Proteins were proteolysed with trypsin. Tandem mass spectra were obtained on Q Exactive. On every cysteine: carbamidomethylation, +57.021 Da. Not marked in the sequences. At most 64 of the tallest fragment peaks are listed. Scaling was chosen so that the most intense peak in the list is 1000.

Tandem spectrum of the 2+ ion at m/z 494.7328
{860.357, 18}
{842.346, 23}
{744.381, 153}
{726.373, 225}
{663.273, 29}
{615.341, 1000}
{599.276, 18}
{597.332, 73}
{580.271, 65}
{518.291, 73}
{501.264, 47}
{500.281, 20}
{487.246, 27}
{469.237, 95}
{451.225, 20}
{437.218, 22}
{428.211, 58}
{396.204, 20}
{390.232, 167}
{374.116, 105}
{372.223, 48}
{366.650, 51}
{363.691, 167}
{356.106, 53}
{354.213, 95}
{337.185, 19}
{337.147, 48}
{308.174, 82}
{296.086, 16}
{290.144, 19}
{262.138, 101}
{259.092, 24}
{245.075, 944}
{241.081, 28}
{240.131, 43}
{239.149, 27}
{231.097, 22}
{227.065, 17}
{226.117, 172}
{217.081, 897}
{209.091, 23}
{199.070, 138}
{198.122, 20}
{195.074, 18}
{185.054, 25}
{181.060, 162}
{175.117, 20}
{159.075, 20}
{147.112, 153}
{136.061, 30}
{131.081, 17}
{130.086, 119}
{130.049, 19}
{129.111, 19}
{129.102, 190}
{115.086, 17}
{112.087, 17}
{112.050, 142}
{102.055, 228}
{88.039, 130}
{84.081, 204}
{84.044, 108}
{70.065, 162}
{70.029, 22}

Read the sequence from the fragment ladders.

Precursor m/z 494.7328, charge 2+, neutral mass 987.451 Da.

y-ion series, C-terminus onward, starting at 19.018 (water plus a proton):
y1 147.112: +128.094 = K
y2 262.138: +115.026 = D
y3 390.232: +128.094 = K
y4 518.291: +128.059 = Q
y5 615.341: +97.050 = P
y6 744.381: +129.040 = E
Remainder from the last y ion to MH+: 244.08 = a gap that may be D + E, or M(+15.99) + P (this step gives no order)

The b series goes from the N-terminus, and its starting value is a proton (1.007):
b2 245.075: +244.068 = a gap that may be D + E (this step gives no order)
b3 374.116: +129.041 = E
b 842.346: +468.230 = an unassigned stretch
Delta mass, final b ion to full peptide (MH+ minus water): 128.10 = K

Together the steps give [244.068]EPQKDK, with each open stretch written as its mass.

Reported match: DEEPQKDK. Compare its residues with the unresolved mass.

244.068 = DE (calculated 244.070)
The whole peptide comes to 987.451 Da, against 987.451 measured.

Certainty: very high
Ion assignments: immonium P (70.07); immonium E-H2O (84.04); immonium K-NH3 (84.08); a1 (88.04); immonium E (102.06); y1-H2O (129.10); y1-NH3 (130.09); y1 (147.11); internal PQ-CO (198.12); a2 (217.08); internal PQ (226.12); b2-H2O (227.07); internal EE-CO (231.10); internal EE-H2O (241.08); b2 (245.08); internal EE (259.09); y2 (262.14); y5++ (308.17); internal PQK (354.21); b3-H2O (356.11); y6-H2O++ (363.69); y3-H2O (372.22); b3 (374.12); y3 (390.23); y7-H2O++ (428.21); y7++ (437.22); internal PQKD (469.24); y4-H2O (500.28); y4-NH3 (501.26); y4 (518.29); y5-H2O (597.33); y5 (615.34); y6-H2O (726.37); y6 (744.38); b7 (842.35)